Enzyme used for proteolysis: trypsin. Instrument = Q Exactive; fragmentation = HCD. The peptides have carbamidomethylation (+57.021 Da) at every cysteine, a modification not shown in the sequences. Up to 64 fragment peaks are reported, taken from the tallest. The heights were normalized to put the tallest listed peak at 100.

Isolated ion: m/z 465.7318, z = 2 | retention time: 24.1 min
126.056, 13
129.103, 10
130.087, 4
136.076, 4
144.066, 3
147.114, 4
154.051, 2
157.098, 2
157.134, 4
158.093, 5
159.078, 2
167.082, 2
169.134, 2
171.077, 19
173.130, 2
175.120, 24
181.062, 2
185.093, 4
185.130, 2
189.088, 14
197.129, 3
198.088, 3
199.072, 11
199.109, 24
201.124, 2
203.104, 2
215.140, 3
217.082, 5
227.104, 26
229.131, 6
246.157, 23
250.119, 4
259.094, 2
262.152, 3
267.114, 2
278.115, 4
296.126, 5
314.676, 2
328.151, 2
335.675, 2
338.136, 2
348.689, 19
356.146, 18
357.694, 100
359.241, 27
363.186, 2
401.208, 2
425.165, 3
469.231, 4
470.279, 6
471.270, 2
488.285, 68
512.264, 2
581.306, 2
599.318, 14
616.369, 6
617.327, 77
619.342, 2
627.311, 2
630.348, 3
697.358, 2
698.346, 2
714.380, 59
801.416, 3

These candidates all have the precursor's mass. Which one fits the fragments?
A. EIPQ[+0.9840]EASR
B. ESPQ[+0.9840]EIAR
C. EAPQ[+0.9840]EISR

B, sequence ESPQ[+0.9840]EIAR. Matched b and y fragment ions: 5 for A, 10 for B and 4 for C.

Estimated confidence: 0.99
Fragment ions:
157.098 int. SP-CO
157.134 int. IA-CO
158.093 y1-NH3+
167.082 int. SP-H2O
175.120 y1+
185.093 int. SP
185.130 int. IA
189.088 a2+
199.072 b2-H2O+
199.109 int. PQ[+0.9840]-CO
217.082 b2+
227.104 int. PQ[+0.9840]
229.131 y2-NH3+
246.157 y2+
259.094 int. Q[+0.9840]E
296.126 b3-H2O+
338.136 int. PQ[+0.9840]E-H2O
348.689 y6-H2O++
356.146 int. PQ[+0.9840]E
357.694 y6++
359.241 y3+
401.208 y7++
425.165 b4-H2O+
469.231 int. PQ[+0.9840]EI
470.279 y4-H2O+
488.285 y4+
599.318 y5-H2O+
617.327 y5+
697.358 y6-NH3+
714.380 y6+
801.416 y7+